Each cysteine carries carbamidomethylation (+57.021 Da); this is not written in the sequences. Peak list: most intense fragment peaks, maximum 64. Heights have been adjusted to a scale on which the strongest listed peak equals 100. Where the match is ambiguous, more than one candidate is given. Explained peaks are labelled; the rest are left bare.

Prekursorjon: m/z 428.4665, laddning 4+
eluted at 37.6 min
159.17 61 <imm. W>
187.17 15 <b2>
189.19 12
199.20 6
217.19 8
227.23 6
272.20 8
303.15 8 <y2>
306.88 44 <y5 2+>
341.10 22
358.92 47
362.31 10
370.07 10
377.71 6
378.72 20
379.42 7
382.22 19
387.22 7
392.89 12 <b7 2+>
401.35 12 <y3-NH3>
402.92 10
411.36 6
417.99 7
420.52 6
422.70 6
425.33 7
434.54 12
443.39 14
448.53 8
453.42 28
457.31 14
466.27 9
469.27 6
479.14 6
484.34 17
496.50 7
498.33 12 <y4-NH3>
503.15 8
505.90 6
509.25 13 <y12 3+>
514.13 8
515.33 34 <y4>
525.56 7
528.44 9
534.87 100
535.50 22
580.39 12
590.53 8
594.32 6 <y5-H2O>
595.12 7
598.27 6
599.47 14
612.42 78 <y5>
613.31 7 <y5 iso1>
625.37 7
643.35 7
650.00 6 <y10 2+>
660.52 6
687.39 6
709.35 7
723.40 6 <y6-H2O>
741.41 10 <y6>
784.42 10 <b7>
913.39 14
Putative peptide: SVPEKNEWEPPDRK, probability 99%
Modifications: none; Precursor error: -0.2 ppm; Intensity explained: 35%; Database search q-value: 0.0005; Protein's organism: Pogona vitticeps; Measured neutral mass: 1709.837 Da; Order not shown by the fragments: S1-V2, P3-E4, K5-E7, P11-D12, R13-K14

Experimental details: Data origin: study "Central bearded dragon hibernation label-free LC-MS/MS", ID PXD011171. Species sampled: Pogona vitticeps. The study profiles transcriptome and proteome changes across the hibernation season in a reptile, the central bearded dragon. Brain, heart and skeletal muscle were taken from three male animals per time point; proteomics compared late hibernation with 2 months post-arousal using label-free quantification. Digestion enzyme: trypsin. Instrument: Orbitrap Fusion Lumos. Fragment tolerance: 0.5 m/z.